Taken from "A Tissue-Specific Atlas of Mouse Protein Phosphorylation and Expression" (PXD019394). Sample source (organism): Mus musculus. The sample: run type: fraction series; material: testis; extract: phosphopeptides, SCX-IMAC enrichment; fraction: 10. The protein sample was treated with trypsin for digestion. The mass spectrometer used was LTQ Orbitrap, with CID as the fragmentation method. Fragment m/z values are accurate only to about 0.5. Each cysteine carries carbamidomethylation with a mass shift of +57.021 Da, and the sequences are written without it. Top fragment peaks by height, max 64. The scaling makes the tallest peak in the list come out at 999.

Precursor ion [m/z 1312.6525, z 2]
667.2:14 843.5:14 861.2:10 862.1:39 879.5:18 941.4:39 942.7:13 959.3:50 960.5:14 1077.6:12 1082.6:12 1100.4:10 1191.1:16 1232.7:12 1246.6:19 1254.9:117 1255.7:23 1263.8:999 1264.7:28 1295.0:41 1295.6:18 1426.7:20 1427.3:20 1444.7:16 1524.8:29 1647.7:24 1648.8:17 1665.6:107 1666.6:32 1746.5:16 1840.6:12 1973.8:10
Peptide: AAVGVTGNDITTPPNKEPPPS(+79.97)PEKK (0.90)
PTMs: phosphorylation on S21; Molecular formula: C111H183N30O41P; Share of listed intensity explained: 77%; Bond coverage: 4 of 24; Organism: Mus musculus; Measured neutral mass: 2623.290 Da; Stretches of unproven order: A1-T12, P14-E17, P19-K25
Interpreted peaks:
mz,ion
667.2,y6-H3PO4
861.2,y8-H3PO4
862.1,y7
941.4,y8-H2O
959.3,y8
960.5,y8 iso1
1100.4,b12
1263.8,p-H3PO4++
1426.7,y13-H3PO4
1427.3,y12
1524.8,y13
1647.7,b17-H2O
1665.6,b17
1666.6,b17 iso1